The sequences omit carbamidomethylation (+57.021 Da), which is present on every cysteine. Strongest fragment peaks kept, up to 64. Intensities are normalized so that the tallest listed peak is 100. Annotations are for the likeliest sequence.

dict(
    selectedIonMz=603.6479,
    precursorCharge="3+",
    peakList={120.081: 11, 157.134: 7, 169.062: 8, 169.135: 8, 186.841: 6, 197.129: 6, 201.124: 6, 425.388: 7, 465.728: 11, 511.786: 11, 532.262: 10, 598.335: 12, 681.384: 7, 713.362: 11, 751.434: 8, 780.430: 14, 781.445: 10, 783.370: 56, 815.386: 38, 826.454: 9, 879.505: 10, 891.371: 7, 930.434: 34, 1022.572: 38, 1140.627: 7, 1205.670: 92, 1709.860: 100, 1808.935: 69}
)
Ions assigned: 532.262 is y(4); 783.370 is y(7) +GGH; 930.434 is y(8) +F; 465.728 is y(8)++; 1709.860 is y(16); 197.129 is b(2) +VP; 780.430 is b(8); 879.505 is b(9) +V; 1140.627 is b(12) +FGG; 169.135 is a(2); 1808.935 is precursor; 201.124 is internal TV; 120.081 is imm. F
Peptide call: VPTRPGATVFGGHNWGR
Conf.: high
Molecular formula: C81H121N27O21
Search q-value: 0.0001
Species: Trichoplusia ni
Order not shown by the fragments: T3-T8, N14-R17

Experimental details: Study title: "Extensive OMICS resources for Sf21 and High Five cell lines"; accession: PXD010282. Organisms in this study: Spodoptera frugiperda and Trichoplusia ni. The sample: strain: High Five; material: cells; extract: tryptic peptides, high pH reversed-phase prefractionated; method: MaxQuant Andromeda peak list, HCD FTMS. The enzyme used for digestion was trypsin. The peak lists were processed by MaxQuant, which moves fragments of known charge to their 1+ m/z.